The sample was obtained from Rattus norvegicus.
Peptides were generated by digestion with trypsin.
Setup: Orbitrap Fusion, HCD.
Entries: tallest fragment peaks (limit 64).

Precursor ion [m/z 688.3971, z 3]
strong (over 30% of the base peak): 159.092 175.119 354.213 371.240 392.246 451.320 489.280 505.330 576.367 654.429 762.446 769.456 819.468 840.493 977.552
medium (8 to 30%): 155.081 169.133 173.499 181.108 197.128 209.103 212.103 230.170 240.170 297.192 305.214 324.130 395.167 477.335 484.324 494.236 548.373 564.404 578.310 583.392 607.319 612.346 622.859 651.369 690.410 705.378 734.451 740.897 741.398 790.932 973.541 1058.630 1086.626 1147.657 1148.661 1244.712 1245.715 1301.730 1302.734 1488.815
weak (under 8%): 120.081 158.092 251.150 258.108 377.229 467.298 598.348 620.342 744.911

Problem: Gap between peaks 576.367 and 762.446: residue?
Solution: Taking the difference yields 186.079, in agreement with tryptophan (W), residue mass 186.079.

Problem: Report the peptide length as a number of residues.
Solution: 17 amino acid residues.

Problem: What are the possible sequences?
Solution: (tmtpro)-SLAWGPGLHADAVLPVR 99%

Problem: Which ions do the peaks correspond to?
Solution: 175.119 [y1] | 371.240 [y3] | 484.324 [y4] | 583.392 [y5] | 654.429 [y6] | 769.456 [y7] | 840.493 [y8] | 977.552 [y9] | 489.280 [y9^2] | 1147.657 [y11] | 1244.712 [y12] | 622.859 [y12^2] | 1301.730 [y13] | 651.369 [y13^2] | 392.246 [b1] | 505.330 [b2] | 576.367 [b3] | 762.446 [b4] | 819.468 [b5] | 973.541 [b7] | 1086.626 [b8] | 612.346 [b9^2] | 705.378 [b11^2] | 740.897 [b12^2] | 158.092 [y1-NH3] | 354.213 [y3-NH3] | 467.298 [y4-NH3] | 477.335 [a2] | 548.373 [a3] | 734.451 [a4] | 1058.630 [a8] | 155.081 [internal-GP] | 169.133 [internal-PV-CO] | 181.108 [internal-HA-CO] | 197.128 [internal-PV] | 209.103 [internal-HA] | 212.103 [internal-GPG] | 251.150 [internal-LH] | 258.108 [internal-ADA] | 324.130 [internal-HAD] | 395.167 [internal-HADA] | 159.092 [Imm-W] | 305.214 [whole tag] | 741.398 [b12^2 M+1] | 1148.661 [y11 M+1] | 1245.715 [y12 M+1] | 1302.734 [y13 M+1]

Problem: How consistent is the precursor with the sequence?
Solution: +2.2 ppm, based on a calculated m/z of 688.3956.

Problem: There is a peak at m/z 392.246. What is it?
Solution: Ion b1 is the peak at m/z 392.246: the first residue (S), charge 1+.